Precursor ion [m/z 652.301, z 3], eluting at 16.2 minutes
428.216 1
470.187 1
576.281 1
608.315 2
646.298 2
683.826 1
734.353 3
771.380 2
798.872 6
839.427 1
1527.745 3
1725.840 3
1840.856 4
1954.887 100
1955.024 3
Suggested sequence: DDKETYREFYAQFSR - 0.90
Modified residues: none | Calculated mass: 1953.8857 Da | Backbone bonds with an ion: 5 of 14 | Taxon: Akkermansia muciniphila
Peak identities: [(470.187, "b4-H2O"), (608.315, "y5"), (646.298, "prec-H2O+++"), (683.826, "y10++"), (734.353, "y11++"), (771.380, "y6"), (798.872, "y12++"), (1954.887, "prec")]

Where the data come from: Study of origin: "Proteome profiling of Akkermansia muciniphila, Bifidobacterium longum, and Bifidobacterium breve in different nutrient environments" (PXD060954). Taxonomy: Akkermansia muciniphila ATCC BAA-835. Sample conditions: strain: ATCC BAA-835; treatment: monoculture; medium: BHI base medium; material: cell pellet; time: 24 h. Proteolysis: trypsin. Which instrument? timsTOF Pro.